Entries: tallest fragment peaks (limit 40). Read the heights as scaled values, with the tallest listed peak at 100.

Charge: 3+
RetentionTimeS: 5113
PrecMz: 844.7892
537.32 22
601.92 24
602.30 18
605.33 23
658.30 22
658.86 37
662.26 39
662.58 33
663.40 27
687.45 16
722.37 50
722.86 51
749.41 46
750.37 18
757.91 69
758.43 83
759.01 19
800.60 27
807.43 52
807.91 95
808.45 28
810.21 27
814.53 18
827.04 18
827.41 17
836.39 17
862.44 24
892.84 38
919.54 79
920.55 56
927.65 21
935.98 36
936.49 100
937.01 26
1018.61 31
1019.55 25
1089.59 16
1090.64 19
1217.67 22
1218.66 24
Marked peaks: y5 605.33; y6 662.26; y7 749.41; y8 862.44; y9 919.54; y10 1018.61; y11 1089.59; y13 1217.67; b8 2+ 537.32; b9 2+ 601.92; b10 2+ 658.30; b12 2+ 722.86; b13 2+ 757.91; b14 2+ 807.91; b15 2+ 836.39; b16 2+ 892.84; b17 2+ 936.49; b15-H2O 2+ 827.04; y7 M+1 750.37; y9 M+1 920.55; y10 M+1 1019.55
Best match: [TMTpro]-GFHGVGVDEIGAAVGISGPGLYR
Probability correct: 90%
Close rivals: none
Modified residues: a TMTpro tag on the N-terminus; Calculated mass: 2531.3457 Da; Mass error: +0.0 ppm; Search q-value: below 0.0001; Observed mass: 2531.346 Da; Order not fixed by the main ion series: G1-D8, G11-A12, P19-R23

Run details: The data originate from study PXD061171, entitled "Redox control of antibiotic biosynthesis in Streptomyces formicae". The origin of the sample is Streptomyces formicae. Recorded for this sample: material: whole-cell biomass; medium: SFM agar; time: 5 days growth. The digesting enzyme was trypsin. These are CID spectra acquired on Orbitrap Eclipse. Fragment m/z values are accurate only to about 0.5.